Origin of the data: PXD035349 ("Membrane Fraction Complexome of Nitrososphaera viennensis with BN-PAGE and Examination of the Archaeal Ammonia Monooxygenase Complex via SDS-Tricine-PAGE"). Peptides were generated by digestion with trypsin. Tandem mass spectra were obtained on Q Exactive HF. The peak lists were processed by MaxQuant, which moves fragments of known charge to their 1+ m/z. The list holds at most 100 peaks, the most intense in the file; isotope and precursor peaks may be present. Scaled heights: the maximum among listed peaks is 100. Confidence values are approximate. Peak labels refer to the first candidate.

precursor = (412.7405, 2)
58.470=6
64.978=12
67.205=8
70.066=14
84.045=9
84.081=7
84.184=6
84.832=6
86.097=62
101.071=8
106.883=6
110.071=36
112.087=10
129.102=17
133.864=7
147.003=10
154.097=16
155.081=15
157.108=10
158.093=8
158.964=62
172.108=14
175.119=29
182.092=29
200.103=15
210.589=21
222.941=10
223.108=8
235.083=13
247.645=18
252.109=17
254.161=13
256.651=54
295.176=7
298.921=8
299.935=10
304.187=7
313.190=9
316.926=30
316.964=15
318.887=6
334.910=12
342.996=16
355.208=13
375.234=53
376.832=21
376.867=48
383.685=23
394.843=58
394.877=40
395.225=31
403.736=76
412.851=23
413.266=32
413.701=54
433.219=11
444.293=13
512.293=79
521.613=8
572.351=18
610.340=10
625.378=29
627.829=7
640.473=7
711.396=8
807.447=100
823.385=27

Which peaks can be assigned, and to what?
84.05 = immonium Q-17, 86.10 = immonium L/I, 101.07 = a(1), 110.07 = immonium H, 112.09 = immonium R-17, 157.11 = y(1)-18, 158.09 = y(1)-17, 172.11 = a(2), 175.12 = y(1), 182.09 = b(2)-18, 200.10 = b(2), 247.65 = y(4)-18^2, 256.65 = y(4)^2, 295.18 = b(3)-18, 304.19 = y(5)-18^2, 313.19 = b(3), 375.23 = y(3), 403.74 = precursor-18^2, 433.22 = b(4)-17, 512.29 = y(4), 625.38 = y(5)

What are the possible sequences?
QAIHTVR
Confidence: 95%
Could also be: n/a

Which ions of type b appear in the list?
b2 and b3.

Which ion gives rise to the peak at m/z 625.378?
Assignment for m/z 625.378: y(5), i.e. the last 5 residues (IHTVR), charge 1+.

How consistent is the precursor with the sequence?
Theoretical m/z = 412.7405, thus error = 0.0 ppm.